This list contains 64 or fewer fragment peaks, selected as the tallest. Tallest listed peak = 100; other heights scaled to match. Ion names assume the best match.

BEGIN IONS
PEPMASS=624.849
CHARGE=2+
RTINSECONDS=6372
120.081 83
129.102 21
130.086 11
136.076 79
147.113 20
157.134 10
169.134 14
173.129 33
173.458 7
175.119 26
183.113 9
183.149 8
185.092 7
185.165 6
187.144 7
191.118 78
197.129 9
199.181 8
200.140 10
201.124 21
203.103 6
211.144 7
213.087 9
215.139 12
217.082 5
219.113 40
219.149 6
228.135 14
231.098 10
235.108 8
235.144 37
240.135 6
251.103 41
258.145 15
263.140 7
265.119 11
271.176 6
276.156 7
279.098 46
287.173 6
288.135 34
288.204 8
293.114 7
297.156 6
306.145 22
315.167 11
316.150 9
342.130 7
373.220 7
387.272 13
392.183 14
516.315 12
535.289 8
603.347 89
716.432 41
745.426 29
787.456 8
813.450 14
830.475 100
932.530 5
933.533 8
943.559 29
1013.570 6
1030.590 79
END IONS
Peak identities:
y7	830.475
y5	603.347
imm. F	120.081
y9	1030.590
a2	191.118
y6	716.432
b2	219.113
b3-H2O	288.135
internal SL-CO	173.129
y8	943.559
y1	175.119
b3	306.145
internal SL	201.124
internal LN	228.135
y7-NH3	813.450
y3	387.272
y4	516.315
internal SLN	315.167
internal LN-CO	200.140
internal SL-H2O	183.113
internal SEV	316.150
internal FS	235.108
y2	288.204
y9-NH3	1013.570
y2-NH3	271.176
internal SLN-H2O	297.156
internal SE	217.082
Best match: AFSLNISEVIR (confidence 99%)
Modifications: none | Chemical formula: C56H93N15O17 | Theoretical neutral mass: 1247.6874 Da | Share of listed intensity explained: 60% | Bonds covered: 9 of 10 | Organism: Fusobacterium nucleatum

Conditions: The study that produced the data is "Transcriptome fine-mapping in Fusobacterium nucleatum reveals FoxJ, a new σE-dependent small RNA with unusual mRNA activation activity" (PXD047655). Organism: Fusobacterium nucleatum subsp. nucleatum ATCC 23726. Recorded for this sample: strain: ATCC 23726; material: cells; genome: NZ_CP028109.1. The digest was prepared with trypsin. Fragmentation: HCD; instrument: Orbitrap Fusion.